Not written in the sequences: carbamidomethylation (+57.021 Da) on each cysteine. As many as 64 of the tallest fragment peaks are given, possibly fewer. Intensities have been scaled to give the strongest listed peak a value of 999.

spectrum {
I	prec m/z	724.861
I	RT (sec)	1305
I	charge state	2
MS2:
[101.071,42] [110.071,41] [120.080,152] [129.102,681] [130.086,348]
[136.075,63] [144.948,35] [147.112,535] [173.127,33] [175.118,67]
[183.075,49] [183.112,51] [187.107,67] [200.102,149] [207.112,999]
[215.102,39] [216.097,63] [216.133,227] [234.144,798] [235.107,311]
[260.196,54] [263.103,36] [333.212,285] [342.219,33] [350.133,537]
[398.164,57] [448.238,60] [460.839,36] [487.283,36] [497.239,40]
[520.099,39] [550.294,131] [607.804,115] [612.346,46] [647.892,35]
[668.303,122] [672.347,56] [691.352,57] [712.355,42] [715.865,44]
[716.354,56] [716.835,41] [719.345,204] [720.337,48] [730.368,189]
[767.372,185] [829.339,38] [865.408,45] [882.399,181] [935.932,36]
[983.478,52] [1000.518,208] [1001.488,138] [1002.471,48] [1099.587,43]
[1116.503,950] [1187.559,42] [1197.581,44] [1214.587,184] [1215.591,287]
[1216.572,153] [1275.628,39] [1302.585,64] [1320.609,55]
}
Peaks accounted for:
ion	m/z
a2	207.112
b10	1116.503
y2	234.144
y1-H2O	129.102
b3	350.133
y1	147.112
y1-NH3	130.086
b2	235.107
y3	333.212
y2-H2O	216.133
y9	1000.518
b6	719.345
y7	730.368
immonium F	120.080
y10^2	550.294
y11^2	607.804
internal VS	187.107
y4	448.238
a6	691.352
internal PGQD	398.164
y10	1099.587
y7-H2O	712.355
immonium Q	101.071
internal DV	215.102
internal FD	263.103
Best match: SFDVNRPGQDVSK, confident
Modified residues: none
Formula: C61H97N19O22
Calculated mass: 1447.7056 Da
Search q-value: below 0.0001
Organism: Phaeodactylum tricornutum
Order taken from the database: S1-F2, N5-R6, P7-Q9

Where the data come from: In terms of species, the sample is from Phaeodactylum tricornutum. Enzyme: trypsin. Instrument | Q Exactive Plus.